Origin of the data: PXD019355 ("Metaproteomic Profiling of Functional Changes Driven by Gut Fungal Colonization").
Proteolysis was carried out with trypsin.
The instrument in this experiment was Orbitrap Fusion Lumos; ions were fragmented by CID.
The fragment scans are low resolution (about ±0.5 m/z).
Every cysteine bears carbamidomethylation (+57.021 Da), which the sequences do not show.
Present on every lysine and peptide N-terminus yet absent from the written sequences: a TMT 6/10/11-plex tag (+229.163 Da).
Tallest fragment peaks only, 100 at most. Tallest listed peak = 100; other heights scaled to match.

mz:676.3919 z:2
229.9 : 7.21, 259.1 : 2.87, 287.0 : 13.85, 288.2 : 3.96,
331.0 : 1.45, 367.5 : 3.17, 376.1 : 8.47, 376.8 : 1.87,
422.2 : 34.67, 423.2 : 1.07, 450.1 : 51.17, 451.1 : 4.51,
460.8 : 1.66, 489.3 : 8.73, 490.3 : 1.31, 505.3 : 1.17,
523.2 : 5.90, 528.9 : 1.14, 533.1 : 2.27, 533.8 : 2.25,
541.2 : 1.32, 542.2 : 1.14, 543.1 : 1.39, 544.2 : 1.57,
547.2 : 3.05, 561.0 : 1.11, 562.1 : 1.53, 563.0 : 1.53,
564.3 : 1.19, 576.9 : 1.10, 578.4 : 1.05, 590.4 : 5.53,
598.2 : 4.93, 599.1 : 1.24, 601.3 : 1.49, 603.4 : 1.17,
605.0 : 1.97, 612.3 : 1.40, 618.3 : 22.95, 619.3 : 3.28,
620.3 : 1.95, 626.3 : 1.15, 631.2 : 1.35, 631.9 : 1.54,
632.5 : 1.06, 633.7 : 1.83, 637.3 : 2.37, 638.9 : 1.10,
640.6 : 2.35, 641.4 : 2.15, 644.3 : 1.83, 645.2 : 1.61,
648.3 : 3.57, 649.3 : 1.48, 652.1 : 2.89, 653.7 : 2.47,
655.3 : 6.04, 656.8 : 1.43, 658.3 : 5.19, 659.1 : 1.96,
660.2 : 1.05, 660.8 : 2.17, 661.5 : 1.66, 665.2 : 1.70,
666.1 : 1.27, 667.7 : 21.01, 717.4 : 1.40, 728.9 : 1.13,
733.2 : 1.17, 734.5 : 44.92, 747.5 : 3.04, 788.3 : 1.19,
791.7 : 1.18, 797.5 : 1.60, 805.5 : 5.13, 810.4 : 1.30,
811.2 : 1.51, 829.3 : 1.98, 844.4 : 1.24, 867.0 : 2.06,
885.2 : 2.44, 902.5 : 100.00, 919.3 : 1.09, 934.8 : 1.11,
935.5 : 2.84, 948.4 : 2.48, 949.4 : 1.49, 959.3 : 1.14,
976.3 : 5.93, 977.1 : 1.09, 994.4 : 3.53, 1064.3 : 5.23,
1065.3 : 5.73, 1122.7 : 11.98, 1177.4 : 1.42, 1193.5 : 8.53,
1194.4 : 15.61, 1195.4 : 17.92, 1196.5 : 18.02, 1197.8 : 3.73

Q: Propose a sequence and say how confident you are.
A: GYPAPNFK
Assignment confidence: firm
Next best: nothing close

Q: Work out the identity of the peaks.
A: 259.1 is a1; 287.0 is b1; 376.1 is y1; 422.2 is a2; 450.1 is b2; 451.1 is b2 13C; 523.2 is y2; 547.2 is b3; 618.3 is b4; 637.3 is y3; 734.5 is y4; 805.5 is y5; 902.5 is y6; 948.4 is a7; 976.3 is b7; 977.1 is b7 13C; 1065.3 is y7

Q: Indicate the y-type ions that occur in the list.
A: y1, y2, y3, y4, y5, y6 and y7.

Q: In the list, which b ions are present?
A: b1, b2, b3, b4 and b7.

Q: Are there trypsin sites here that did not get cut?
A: None present.